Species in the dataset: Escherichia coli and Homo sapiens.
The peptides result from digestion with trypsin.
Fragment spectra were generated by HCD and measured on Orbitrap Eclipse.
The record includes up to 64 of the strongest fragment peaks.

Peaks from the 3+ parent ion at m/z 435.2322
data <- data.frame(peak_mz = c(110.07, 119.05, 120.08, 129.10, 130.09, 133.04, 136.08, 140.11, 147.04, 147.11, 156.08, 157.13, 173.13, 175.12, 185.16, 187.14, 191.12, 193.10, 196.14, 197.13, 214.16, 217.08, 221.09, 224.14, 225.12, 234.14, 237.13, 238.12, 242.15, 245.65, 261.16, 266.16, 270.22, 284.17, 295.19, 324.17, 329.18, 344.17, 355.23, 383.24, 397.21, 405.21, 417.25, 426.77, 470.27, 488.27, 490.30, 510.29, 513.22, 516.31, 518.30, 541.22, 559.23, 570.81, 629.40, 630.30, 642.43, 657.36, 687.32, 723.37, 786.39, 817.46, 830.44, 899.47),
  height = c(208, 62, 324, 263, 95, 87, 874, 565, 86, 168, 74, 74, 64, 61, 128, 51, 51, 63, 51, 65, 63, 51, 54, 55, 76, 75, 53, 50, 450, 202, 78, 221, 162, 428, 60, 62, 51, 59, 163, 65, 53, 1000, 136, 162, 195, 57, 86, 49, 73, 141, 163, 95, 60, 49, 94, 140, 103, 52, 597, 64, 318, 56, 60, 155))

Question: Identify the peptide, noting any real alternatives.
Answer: YGK[+56.0262]IVGC[+57.0215]SVHK
Conf.: probable

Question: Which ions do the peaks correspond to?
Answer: b3 405.21, immonium Y 136.08, y6 687.32, internal GK[+56.0262] 242.15, y2 284.17, y7 786.39, y1-H2O 129.10, y2-H2O 266.16, immonium H 110.07, y4 470.27, y1 147.11, b4 518.30, internal GK[+56.0262]I 355.23, y8 899.47, y5 630.30, y1-NH3 130.09, immonium C(cam) 133.04, a4 490.30, y3 383.24, internal GK[+56.0262]-CO 214.16, a2 193.10, internal SVH 324.17, y6++ 344.17, b2 221.09, internal VH 237.13, b6-NH3 657.36, b6-NH3++ 329.18, y10++ 570.81

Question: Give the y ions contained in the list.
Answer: y1, y2, y3, y4, y5, y6, y7, y8 and y10.

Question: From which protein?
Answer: Heterogeneous nuclear ribonucleoproteins C1/C2 (HNRNPC, P07910, Homo sapiens), residues 40 to 50; number of other genes with the same peptide: 1.

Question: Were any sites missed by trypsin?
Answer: There are none.

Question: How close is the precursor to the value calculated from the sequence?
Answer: From the calculated m/z, 435.2324, an error of -0.5 ppm follows.